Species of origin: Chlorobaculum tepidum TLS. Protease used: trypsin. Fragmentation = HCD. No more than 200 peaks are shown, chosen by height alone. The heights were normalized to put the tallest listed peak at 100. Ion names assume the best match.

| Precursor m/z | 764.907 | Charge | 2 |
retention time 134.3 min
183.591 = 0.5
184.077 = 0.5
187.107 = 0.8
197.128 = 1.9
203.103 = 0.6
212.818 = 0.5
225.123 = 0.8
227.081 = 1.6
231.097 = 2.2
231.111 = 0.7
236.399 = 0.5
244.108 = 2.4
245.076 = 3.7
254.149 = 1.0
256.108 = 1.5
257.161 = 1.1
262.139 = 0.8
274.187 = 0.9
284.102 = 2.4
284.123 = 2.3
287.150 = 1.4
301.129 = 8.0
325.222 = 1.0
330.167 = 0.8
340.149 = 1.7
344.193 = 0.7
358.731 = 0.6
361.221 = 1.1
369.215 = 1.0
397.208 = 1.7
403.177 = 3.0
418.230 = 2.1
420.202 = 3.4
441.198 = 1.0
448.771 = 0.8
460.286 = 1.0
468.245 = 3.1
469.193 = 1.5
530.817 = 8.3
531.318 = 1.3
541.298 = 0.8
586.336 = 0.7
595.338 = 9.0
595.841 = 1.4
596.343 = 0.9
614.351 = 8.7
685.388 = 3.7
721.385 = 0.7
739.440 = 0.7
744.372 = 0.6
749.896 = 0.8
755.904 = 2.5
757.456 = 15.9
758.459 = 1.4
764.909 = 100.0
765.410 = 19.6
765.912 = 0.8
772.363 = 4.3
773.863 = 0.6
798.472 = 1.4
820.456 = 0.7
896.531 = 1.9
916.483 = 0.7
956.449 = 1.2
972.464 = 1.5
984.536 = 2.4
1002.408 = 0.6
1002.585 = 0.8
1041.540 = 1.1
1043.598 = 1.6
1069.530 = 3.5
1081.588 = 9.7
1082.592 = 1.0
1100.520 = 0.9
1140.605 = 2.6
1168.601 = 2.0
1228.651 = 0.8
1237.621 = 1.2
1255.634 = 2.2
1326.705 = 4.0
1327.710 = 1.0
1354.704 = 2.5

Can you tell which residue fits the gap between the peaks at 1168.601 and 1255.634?
Taking the difference yields 87.033, in agreement with serine (S), residue mass 87.032.

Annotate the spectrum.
[(274.187, "y2"), (361.221, "y3"), (460.286, "y4"), (757.456, "y7"), (530.817, "y9^2"), (595.338, "y10^2"), (225.123, "b2"), (340.149, "b3"), (469.193, "b4"), (772.363, "b6"), (956.449, "b8"), (1069.530, "b9"), (1168.601, "b10"), (1255.634, "b11"), (1354.704, "b12"), (257.161, "y2-NH3"), (344.193, "y3-NH3"), (739.440, "y7-H2O"), (896.531, "y8-NH3"), (448.771, "y8-NH3^2"), (1043.598, "y9-NH3"), (586.336, "y10-H2O^2"), (1237.621, "b11-H2O"), (197.128, "a2"), (441.198, "a4"), (744.372, "a6"), (1041.540, "a9"), (1140.605, "a10"), (1326.705, "a12"), (755.904, "p-H2O^2"), (764.909, "p^2"), (187.107, "int VS"), (245.076, "int DE"), (531.318, "y9^2 13C"), (595.841, "y10^2 13C"), (596.343, "y10^2 13C2"), (758.459, "y7 13C"), (765.410, "p^2 13C"), (765.912, "p^2 13C2"), (1327.710, "a12 13C")]

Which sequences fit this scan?
[Gln->pyro-Glu]-QIDEFRPSLVSVR
Certainty: firm, 99%
Another precursor seems to contribute: WGGFPGEIAPVGVDK, charge 2, m/z 764.89; its peaks: b2 244.108, y2 262.139, b3 301.129, y4 418.230, y6 614.351, y7 685.388, y8 798.472, y10 984.536, y11 1081.588, y12 1228.651